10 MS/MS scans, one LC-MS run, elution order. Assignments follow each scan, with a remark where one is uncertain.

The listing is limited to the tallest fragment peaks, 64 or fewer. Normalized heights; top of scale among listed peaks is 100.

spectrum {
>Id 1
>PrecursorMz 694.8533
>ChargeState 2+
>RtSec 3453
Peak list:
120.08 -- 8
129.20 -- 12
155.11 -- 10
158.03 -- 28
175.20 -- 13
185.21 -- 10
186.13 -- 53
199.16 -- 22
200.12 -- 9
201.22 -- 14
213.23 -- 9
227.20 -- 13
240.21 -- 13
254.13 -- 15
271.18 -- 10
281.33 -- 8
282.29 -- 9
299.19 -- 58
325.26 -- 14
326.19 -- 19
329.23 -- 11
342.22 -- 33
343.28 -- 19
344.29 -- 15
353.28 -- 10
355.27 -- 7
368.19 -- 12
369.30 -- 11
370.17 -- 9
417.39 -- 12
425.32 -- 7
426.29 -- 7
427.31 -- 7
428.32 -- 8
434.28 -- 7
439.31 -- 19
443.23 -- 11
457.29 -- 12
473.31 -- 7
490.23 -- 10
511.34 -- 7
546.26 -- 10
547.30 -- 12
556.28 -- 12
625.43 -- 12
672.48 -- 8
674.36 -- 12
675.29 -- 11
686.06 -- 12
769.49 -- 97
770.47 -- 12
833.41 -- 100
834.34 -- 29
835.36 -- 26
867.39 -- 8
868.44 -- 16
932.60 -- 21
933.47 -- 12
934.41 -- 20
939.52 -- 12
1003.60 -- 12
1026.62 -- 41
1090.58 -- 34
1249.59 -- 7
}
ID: NAISAVPVM(ox)PW(diox)R (prob. 85%); alternatively something else (prob. 15%)
Precursor mass error: +0.2 ppm
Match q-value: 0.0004
Peaks accounted for: a2 or y1-NH3 158.03, y1 175.20, b2 186.13, a3 271.18, b3-H2O 281.33, b3-NH3 282.29, b3 299.19, b4-H2O 368.19, y6++ 417.39, b5-H2O 439.31, b5 457.29, y3-NH3 473.31, y3 490.23, b6 556.28, a7 625.43, precursor-H2O++ 686.06, y6 833.41, y6 isotope 834.34, y7 932.60, y7 isotope 933.47, y8 1003.60, y9 1090.58

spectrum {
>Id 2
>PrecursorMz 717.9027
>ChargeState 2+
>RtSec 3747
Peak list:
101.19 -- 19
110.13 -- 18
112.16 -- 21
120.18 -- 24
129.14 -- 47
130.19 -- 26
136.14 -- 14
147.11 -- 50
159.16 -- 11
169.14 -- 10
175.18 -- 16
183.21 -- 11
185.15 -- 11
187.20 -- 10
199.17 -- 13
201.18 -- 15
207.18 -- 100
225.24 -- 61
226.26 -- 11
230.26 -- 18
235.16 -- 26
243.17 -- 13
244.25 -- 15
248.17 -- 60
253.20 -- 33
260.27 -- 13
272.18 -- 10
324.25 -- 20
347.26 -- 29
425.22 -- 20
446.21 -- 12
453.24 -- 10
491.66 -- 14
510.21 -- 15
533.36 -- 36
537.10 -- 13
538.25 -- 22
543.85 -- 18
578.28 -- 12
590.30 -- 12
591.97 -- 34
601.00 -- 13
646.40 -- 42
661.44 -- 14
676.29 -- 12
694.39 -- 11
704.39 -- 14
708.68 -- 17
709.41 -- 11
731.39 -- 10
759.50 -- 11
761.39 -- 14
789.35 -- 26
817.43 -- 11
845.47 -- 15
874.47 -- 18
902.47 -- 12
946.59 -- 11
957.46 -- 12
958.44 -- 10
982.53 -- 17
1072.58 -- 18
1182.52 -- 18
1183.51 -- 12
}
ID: (+26)-LLAEHNLEASAIK (prob. 80%); alternatively something else (prob. 20%)
Peaks accounted for: imm H 110.13, a1 112.16, y1-H2O 129.14, y1 147.11, a2 225.24, b2-H2O 235.16, y2-NH3 243.17, b2 253.20, y2 260.27, b3 324.25, a4 425.22, b4 453.24, b5 590.30, y11++ 591.97, b6 704.39, y7 731.39, b7 817.43, y8 845.47, b8 946.59, y9 982.53, y11 1182.52, y11 isotope 1183.51

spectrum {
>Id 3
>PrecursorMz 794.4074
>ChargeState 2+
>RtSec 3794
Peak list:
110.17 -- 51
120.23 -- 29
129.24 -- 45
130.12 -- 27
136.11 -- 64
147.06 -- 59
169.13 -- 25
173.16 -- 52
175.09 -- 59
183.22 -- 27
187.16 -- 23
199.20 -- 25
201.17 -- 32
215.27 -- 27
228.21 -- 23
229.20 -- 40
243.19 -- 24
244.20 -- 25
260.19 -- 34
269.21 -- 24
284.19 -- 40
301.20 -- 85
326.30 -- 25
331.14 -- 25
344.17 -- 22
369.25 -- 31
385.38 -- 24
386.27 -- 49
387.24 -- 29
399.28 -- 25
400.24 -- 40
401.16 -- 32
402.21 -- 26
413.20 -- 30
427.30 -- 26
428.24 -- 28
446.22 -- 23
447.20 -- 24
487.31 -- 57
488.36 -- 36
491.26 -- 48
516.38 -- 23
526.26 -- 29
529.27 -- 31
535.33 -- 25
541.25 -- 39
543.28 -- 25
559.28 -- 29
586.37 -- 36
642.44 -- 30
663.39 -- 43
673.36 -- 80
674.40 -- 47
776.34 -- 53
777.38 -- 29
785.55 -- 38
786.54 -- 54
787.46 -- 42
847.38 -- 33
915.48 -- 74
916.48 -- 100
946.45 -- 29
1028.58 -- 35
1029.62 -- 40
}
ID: YHVELVAIGN(deam)GTASR (prob. 95%)
Precursor mass error: -3.2 ppm
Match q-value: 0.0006
Peaks accounted for: imm H 110.17, y1 175.09, y2-H2O 244.20, b2 301.20, b3 400.24, y5 491.26, b4 529.27, b5 642.44, y7 663.39, y8 776.34, y8 isotope 777.38, precursor-H2O++ 785.55, y9 847.38, y10 946.45

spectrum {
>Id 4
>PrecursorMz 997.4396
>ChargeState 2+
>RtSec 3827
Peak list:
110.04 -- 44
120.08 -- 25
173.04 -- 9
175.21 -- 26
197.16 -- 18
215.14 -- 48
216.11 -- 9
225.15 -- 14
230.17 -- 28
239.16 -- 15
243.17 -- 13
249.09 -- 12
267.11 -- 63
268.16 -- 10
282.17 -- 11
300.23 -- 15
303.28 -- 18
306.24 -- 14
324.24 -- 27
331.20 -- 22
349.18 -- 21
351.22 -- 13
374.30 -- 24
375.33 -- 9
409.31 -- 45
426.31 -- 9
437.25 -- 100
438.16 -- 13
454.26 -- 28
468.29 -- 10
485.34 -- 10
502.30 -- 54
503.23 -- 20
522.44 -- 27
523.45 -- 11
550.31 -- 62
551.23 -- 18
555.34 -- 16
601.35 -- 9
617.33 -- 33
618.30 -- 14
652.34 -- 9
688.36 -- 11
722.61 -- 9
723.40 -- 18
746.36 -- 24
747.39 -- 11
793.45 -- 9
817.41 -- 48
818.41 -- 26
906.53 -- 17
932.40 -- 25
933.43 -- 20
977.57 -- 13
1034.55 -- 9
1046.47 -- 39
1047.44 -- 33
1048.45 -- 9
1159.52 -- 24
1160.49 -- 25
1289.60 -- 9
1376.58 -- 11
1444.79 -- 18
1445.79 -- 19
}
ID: EIGN(deam)GFSELNDAEDQAQR (prob. 60%); alternatively EIGNGFSELN(deam)DAEDQAQR (prob. 25%)
Peaks accounted for for the first candidate: imm F 120.08, y1 175.21, a2 215.14, b2-H2O 225.15, b2 243.17, b3-H2O 282.17, b3 300.23, y2 303.28, y3 374.30, b5-H2O 454.26, y4-NH3 485.34, y4 502.30, y4 isotope 503.23, b6-H2O 601.35, y5 617.33, y5 isotope 618.30, b7-H2O 688.36, y6 746.36, y6 isotope 747.39, y7 817.41, y8 932.40, y8 isotope 933.43, a10 1034.55, y9 1046.47, y10 or b11-H2O 1159.52, b11-NH3 1160.49

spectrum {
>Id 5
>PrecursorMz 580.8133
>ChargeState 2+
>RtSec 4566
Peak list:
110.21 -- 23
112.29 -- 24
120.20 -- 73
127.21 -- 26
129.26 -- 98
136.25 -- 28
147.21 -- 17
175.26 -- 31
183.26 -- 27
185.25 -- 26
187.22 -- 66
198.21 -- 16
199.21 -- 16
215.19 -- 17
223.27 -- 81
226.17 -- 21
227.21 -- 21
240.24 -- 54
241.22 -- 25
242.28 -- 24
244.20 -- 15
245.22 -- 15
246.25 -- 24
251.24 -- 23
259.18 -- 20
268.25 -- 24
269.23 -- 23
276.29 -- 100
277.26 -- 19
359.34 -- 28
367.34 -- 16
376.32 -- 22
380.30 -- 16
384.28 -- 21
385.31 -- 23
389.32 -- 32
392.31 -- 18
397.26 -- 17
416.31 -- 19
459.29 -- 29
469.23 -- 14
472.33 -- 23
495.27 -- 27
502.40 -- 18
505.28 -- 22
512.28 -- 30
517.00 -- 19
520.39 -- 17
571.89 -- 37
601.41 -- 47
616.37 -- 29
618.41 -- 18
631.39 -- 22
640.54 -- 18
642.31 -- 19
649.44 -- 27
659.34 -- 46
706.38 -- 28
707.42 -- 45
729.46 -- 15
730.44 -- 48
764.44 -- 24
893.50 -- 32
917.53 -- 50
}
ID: (+26)-QLEDFLIKE (prob. 85%); alternatively something else (prob. 15%)
Precursor mass error: -0.4 ppm
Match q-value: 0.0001
Peaks accounted for: imm F 120.20, a1 127.21, a2 240.24, b2-NH3 251.24, y2-NH3 259.18, b2 268.25, y2 276.29, b3-NH3 380.30, y3 389.32, b3 397.26, b4-NH3 495.27, y4 502.40, b4 512.28, precursor-H2O++ 571.89, y5-H2O or a5 631.39, b5-NH3 642.31, y5 649.44, b5 659.34, y6 764.44, y7 893.50

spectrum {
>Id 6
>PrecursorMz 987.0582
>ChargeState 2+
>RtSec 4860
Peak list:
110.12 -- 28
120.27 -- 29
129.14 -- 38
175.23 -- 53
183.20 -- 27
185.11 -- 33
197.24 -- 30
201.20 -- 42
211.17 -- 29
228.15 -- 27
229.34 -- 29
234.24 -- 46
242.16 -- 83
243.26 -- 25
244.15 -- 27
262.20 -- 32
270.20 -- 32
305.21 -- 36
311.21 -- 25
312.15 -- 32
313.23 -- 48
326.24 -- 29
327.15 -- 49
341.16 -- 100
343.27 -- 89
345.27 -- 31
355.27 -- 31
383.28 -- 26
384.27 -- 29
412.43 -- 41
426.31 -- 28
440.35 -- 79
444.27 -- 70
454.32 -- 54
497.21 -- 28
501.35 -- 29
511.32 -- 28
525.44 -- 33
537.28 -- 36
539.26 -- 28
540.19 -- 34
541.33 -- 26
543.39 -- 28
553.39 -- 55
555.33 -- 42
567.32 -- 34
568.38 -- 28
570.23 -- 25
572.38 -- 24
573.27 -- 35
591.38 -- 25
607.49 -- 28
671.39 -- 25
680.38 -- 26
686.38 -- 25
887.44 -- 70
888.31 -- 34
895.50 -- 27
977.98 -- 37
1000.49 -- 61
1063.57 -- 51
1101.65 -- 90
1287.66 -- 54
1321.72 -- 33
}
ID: GLAVVLVGSNPASQIYVASK (prob. 99%)
Precursor mass error: +1.3 ppm
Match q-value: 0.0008
Specificity: one end was not made by the enzyme
Peaks accounted for: y1-H2O 129.14, y2 234.24, b3 242.16, y3 305.21, a4 313.23, b4 341.16, b5 440.35, a6 525.44, b6 553.39, y5 567.32, y6 680.38, y8 895.50, precursor-H2O++ 977.98, y10 1063.57, y13 1321.72

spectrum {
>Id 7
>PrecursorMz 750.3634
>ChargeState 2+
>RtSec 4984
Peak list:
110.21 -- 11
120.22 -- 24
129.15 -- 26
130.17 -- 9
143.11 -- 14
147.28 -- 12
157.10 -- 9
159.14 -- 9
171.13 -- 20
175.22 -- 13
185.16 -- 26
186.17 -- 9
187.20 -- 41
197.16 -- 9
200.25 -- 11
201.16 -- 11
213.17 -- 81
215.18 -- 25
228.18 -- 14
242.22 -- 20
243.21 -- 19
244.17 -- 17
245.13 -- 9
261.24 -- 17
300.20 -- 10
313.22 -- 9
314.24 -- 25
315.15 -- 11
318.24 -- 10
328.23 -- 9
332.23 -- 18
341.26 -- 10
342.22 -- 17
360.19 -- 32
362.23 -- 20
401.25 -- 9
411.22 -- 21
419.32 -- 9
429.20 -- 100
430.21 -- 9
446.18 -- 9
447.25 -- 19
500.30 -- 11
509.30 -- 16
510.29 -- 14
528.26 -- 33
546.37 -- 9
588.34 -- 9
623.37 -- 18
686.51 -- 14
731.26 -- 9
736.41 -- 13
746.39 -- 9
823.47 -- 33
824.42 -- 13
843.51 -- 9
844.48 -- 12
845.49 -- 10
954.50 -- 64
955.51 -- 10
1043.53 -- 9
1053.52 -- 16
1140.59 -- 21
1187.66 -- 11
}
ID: (+26)-EGFSVMSLNFTNK (prob. 85%); alternatively something else (prob. 15%)
Precursor mass error: -0.2 ppm
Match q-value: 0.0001
Organism: Salmonella phage
Peaks accounted for: imm F 120.22, y1-H2O 129.15, y1 147.28, a2 185.16, b2 213.17, y2 261.24, a3 332.23, b3-H2O 342.22, b3 360.19, y3 362.23, a4 419.32, b4-H2O 429.20, b4-H2O isotope 430.21, b4 447.25, y4 509.30, b5-H2O 528.26, b5 546.37, y5 623.37, y6 736.41, b7-H2O 746.39, y7 823.47, y7 isotope 824.42, y8 954.50, y8 isotope 955.51, y9 1053.52, y10 1140.59

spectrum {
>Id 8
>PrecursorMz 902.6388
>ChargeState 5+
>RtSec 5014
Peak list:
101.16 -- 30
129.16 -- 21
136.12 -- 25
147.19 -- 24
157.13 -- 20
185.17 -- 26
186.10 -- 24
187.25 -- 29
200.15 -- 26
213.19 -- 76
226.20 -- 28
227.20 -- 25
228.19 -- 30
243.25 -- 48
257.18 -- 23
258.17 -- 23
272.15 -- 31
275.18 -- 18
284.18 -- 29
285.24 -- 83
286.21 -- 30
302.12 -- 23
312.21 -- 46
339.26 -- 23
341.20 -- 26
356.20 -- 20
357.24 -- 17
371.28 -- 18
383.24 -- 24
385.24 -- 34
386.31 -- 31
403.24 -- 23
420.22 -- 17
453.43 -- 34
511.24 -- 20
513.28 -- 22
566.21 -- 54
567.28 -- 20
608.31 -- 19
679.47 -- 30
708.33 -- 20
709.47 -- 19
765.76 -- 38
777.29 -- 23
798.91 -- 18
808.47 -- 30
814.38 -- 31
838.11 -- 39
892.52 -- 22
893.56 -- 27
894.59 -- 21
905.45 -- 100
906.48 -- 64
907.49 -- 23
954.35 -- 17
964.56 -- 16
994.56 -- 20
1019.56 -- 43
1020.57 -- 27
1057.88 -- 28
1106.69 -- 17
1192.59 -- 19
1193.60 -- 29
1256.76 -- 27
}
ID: VGQIDGEAWHQFSQQYHAQTQALLNQPDVAQNPELYQQK as its M+1 isotope (prob. 75%); alternatively something else (prob. 25%)
Peaks accounted for: a2 or y1-H2O 129.16, imm Y 136.12, y1 147.19, b2 157.13, y2 275.18, b3 285.24, y3-H2O 385.24, y3 403.24, y7++ 453.43, b5 513.28, y4 566.21, y4 isotope 567.28, y5 679.47, y6 808.47, b21+++ 814.38, b22+++ 838.11, y7 905.45, y7 isotope 906.48, y8 1019.56, y8 isotope 1020.57, a11 1193.60

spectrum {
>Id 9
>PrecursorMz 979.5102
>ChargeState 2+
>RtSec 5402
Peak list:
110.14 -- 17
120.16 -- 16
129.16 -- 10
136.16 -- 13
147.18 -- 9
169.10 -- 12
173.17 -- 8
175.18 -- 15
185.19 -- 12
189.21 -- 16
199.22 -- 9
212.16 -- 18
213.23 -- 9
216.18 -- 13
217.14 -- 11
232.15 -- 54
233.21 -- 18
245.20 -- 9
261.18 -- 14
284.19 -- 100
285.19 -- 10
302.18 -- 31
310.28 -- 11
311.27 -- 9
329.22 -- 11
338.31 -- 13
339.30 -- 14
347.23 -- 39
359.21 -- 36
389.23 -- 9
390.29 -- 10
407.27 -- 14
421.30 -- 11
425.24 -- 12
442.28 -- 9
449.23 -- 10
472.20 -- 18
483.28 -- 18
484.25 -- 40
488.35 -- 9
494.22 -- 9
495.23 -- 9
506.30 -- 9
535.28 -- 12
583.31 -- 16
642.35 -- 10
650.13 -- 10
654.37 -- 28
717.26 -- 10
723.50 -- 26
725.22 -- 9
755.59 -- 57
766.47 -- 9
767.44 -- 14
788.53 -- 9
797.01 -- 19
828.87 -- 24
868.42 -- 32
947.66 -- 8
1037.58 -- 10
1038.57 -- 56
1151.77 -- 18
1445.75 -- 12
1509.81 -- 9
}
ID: STIFPNM(ox)IGLTIAVHN(deam)GR (prob. 98%)
Precursor mass error: -1.7 ppm
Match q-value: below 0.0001
Peaks accounted for: imm H 110.14, imm F 120.16, y1 175.18, b2 189.21, y2 232.15, b3-H2O 284.19, b3 302.18, y3-H2O 329.22, y3 347.23, a4 421.30, b4 449.23, y4 484.25, y5 583.31, b6-H2O 642.35, y12++ 650.13, y6 654.37, y14++ 755.59, y7 767.44, y15++ 828.87, y8 868.42, y10 1038.57, y11 1151.77, y14 1509.81

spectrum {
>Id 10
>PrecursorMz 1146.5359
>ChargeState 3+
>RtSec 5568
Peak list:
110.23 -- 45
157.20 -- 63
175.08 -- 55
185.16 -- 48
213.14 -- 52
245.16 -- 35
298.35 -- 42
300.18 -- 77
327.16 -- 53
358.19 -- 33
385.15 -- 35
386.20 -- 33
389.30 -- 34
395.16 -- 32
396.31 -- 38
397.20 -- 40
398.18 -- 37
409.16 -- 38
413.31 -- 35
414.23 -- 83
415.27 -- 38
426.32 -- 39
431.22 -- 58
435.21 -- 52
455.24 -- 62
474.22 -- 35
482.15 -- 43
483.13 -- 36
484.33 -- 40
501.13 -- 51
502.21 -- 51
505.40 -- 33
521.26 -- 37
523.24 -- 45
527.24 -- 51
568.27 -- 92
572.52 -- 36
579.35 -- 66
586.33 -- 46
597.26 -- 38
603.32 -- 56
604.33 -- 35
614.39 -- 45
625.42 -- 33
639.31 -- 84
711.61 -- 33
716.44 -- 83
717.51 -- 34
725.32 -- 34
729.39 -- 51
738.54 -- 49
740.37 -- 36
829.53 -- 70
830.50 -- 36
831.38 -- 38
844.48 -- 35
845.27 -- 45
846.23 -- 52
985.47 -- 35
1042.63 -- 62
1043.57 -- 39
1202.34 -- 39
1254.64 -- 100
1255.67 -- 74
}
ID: SPDNSLDFGTGFDC(cam)FSPLSHPDNVILTAQQR as its M+2 isotope (prob. 65%); alternatively SPDNSLDFGTGFDC(cam)FSPLSHPDN(deam)VILTAQQR as its M+1 isotope (prob. 30%)
Peaks accounted for for the first candidate: imm H 110.23, a2 or y1-H2O 157.20, y1 175.08, b2 185.16, b3 300.18, b4 414.23, y3 431.22, y4-H2O 484.33, b5 501.13, y4 502.21, y5 603.32, b6 614.39, y6 716.44, y6 isotope 717.51, b7 729.39, y7 829.53, y7 isotope 830.50, y15++ 845.27, y9 1042.63, y9 isotope 1043.57, y11 or b23++ 1254.64

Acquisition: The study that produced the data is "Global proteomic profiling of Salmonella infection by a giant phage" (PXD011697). The biological material was derived from Salmonella phage SPN3US. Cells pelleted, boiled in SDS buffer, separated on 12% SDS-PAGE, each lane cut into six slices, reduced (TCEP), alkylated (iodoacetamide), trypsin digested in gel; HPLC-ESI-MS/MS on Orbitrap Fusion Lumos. The digestion used trypsin. MS used: Orbitrap Fusion Lumos. Low-resolution MS/MS; allow 0.5 m/z on fragment masses.